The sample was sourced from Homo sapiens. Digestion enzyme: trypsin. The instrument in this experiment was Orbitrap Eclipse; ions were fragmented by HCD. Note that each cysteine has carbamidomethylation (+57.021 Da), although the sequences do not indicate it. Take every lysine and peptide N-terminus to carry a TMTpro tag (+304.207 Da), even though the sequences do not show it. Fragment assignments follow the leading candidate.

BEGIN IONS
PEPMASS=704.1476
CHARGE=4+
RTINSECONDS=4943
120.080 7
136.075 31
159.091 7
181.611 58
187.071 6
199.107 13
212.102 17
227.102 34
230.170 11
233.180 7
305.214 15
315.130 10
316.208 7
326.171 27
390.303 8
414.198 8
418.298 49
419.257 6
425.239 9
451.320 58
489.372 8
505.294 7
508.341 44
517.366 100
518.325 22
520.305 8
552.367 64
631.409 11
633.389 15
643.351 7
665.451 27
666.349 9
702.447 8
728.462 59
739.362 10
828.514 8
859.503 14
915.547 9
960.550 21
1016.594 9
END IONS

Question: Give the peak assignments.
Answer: 136.075: imm Y, 187.071: int. GE, 199.107: int. TP, 212.102: int. PN, 227.102: int. PE, 305.214: whole tag, 315.130: int. GEQ, 326.171: int. PEV, 390.303: a1, 414.198: int. VGEQ, 418.298: b1, 425.239: int. PEVV, 451.320: y1, 489.372: a2, 517.366: b2, 552.367: y2, 665.451: y3, 728.462: b4, 828.514: y4, 859.503: b5, 915.547: y5, 960.550: b6, 1016.594: y6

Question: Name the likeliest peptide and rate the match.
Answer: LVPNMTPEVVGEQVTSYLTK
Match confidence: firm, 99%

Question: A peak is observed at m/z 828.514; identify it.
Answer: Peak at m/z 828.514, assigned y4: the last 4 residues (YLTK), charge 1+.

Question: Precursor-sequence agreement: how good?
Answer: Calculated m/z 704.1458 implies an error of +2.5 ppm.

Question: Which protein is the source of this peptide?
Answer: Cytosolic non-specific dipeptidase (CNDP2, Q96KP4), residues 344 to 363.

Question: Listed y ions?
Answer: y1, y2, y3, y4, y5 and y6.